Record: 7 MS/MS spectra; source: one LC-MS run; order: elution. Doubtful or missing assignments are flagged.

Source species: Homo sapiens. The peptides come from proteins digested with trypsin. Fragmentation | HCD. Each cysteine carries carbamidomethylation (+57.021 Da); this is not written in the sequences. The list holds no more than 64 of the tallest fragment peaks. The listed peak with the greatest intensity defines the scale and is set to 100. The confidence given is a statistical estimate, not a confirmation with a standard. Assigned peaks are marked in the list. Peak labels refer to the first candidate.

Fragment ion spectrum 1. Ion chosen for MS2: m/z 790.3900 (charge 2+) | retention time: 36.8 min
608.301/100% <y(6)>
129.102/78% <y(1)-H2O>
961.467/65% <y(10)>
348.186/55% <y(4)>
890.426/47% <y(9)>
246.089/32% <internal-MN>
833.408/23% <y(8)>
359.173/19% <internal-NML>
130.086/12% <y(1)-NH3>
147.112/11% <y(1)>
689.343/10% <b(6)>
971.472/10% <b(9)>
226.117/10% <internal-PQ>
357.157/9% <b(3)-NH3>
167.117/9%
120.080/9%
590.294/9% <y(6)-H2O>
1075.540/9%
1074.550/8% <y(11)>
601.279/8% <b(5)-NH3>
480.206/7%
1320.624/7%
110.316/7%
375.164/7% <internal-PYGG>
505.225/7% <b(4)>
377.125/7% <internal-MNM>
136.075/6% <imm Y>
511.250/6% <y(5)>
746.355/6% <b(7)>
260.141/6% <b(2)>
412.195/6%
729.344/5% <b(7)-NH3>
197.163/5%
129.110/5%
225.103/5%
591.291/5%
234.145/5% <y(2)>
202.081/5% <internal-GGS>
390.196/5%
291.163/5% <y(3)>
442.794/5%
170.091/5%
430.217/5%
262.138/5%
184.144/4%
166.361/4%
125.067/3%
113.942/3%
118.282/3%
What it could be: {"KMNMLAGPQPYGGSK with an M+1 precursor": "90%"}
Chemical formula: C68H111N19O20S2 | Bond coverage: 11 of 14 | Order not shown by the fragments: K1-M2, N3-M4, P8-Q9

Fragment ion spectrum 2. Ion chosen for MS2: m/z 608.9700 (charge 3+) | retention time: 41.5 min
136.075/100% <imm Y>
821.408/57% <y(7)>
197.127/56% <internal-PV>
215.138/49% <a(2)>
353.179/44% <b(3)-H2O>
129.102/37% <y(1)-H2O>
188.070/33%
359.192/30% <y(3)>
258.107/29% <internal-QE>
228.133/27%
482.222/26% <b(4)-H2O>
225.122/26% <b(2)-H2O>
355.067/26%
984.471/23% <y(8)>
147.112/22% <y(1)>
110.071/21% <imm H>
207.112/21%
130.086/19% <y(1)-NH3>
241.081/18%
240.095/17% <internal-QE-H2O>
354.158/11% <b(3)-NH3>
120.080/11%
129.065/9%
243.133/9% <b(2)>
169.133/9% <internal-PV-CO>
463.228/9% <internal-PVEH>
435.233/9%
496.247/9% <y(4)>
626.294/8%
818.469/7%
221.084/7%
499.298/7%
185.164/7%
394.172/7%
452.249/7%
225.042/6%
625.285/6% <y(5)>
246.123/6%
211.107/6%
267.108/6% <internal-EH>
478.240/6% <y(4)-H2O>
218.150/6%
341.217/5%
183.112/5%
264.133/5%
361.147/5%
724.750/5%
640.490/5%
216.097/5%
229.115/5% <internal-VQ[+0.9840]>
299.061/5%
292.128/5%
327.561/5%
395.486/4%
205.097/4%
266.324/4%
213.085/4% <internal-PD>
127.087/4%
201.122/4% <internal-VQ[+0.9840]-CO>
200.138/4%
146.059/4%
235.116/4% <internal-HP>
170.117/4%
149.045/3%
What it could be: {"ELQELVQ[+0.9840]YPVEHPDK": "85%", "ELQELVQYPVEHPDK with an M+1 precursor": "15%"}
Chemical formula: C82H125N19O28 | Bond coverage: 7 of 14 | Order not shown by the fragments: E1-L2, Q3-Q7, P9-V10, P13-D14

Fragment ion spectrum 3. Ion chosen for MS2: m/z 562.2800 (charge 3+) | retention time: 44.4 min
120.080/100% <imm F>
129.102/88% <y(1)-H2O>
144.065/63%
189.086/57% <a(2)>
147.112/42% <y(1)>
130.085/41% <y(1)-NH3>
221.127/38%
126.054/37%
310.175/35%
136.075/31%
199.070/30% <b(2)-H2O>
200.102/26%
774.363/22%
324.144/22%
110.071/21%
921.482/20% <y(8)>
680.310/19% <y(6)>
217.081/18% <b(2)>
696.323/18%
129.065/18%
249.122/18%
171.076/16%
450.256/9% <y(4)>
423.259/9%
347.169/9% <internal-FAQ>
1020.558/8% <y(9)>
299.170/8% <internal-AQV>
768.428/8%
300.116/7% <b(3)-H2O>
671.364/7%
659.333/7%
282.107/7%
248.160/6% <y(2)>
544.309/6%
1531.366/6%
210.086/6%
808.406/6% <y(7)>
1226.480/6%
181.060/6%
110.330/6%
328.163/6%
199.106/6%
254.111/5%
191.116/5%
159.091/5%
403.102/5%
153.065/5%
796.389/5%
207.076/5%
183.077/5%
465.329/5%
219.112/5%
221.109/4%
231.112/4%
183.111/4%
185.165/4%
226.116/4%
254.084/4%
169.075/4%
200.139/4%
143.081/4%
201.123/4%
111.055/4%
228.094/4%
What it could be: {"DTTFAQVLKDDTTTK with an M+1 precursor": "55%", "DTTFAQ[+0.9840]VLKDDTTTK": "35%"}
The 1 Da shift has two readings: isotope or deamidation.

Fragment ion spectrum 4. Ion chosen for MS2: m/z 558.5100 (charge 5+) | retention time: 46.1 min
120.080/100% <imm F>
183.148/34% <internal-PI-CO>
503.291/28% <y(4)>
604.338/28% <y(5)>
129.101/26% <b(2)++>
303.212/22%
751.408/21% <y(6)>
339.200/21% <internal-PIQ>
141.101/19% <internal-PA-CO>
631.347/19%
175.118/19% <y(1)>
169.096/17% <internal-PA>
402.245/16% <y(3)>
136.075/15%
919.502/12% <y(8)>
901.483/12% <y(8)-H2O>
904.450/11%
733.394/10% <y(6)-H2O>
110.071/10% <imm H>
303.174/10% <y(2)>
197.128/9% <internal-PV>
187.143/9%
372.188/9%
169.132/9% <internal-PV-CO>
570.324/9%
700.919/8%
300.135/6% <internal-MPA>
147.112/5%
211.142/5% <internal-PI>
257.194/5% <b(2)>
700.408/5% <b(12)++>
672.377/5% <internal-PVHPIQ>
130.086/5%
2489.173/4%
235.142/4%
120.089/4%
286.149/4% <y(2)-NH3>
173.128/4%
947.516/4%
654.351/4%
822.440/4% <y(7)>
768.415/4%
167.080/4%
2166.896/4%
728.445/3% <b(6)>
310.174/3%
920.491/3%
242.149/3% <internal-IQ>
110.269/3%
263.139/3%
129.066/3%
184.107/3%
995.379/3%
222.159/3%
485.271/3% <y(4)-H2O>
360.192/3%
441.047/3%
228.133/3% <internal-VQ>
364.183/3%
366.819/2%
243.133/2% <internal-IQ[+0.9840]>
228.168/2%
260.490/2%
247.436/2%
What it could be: {"KKPVFQPVHPIQPIQ[+0.9840]MPAFTTVQR": "70%", "KKPVFQPVHPIQPIQMPAFTTVQR with an M+1 precursor": "10%"}

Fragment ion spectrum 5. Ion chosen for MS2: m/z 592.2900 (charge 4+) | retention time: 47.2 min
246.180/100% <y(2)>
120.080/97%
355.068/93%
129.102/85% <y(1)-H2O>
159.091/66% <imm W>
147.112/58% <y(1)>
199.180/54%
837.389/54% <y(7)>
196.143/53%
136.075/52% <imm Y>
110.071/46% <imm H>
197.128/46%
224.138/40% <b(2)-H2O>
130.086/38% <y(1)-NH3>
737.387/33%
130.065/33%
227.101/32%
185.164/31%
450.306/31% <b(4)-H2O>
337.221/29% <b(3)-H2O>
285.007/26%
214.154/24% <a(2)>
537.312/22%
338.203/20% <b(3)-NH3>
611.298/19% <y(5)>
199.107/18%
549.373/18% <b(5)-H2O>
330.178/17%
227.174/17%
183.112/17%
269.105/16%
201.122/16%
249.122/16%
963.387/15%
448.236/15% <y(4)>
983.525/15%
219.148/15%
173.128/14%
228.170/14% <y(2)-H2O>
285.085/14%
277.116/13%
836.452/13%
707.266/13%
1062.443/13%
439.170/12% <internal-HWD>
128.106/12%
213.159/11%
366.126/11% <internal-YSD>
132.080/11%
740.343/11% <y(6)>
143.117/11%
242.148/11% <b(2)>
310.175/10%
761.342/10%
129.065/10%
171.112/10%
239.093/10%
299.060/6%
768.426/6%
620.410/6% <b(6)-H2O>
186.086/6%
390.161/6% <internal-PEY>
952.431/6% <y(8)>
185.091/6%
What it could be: {"QLLIVANAHMHWDPEYSDVK": "60%", "QLILVANAHMHWDPEYSDVK": "30%"}
I/L variants: identical fragment masses.

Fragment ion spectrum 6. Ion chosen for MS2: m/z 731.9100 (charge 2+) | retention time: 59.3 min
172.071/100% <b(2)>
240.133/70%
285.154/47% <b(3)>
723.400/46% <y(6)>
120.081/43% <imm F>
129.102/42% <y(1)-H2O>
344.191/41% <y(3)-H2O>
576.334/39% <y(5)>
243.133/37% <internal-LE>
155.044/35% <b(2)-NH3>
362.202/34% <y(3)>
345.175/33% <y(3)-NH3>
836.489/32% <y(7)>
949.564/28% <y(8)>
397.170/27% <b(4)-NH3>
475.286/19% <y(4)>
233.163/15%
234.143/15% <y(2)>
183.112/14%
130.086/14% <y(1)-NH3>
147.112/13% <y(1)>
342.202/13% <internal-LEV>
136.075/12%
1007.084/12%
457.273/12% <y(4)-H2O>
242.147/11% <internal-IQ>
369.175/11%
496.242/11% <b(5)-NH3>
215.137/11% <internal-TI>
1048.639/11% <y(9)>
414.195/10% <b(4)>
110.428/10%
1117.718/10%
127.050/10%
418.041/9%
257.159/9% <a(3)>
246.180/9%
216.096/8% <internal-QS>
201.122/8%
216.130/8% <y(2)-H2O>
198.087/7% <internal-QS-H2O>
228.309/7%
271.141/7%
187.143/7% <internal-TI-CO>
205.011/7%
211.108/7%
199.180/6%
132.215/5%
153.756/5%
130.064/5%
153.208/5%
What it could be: {"GNLEVLLFTIQSK with an M+1 precursor": "90%"}
Chemical formula: C67H112N16O20 | Bond coverage: 11 of 12 | Order not shown by the fragments: G1-N2

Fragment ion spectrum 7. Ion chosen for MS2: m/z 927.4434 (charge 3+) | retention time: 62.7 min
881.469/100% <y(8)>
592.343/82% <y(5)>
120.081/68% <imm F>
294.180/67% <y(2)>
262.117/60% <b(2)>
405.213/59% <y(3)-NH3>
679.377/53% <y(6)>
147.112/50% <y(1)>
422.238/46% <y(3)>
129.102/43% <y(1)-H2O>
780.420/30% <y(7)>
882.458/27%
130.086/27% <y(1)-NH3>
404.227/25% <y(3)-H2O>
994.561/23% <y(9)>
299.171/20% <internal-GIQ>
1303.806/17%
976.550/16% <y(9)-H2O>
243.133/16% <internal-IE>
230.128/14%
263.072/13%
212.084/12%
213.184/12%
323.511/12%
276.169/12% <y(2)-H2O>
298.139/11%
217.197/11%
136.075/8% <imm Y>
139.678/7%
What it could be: {"FNLTEDM[+15.9949]YAQDSIELLTTSGIQFK": "90%"}
Chemical formula: C123H190N28O43S | Bond coverage: 9 of 23 | Order not shown by the fragments: F1-N2, L3-L15, G20-I21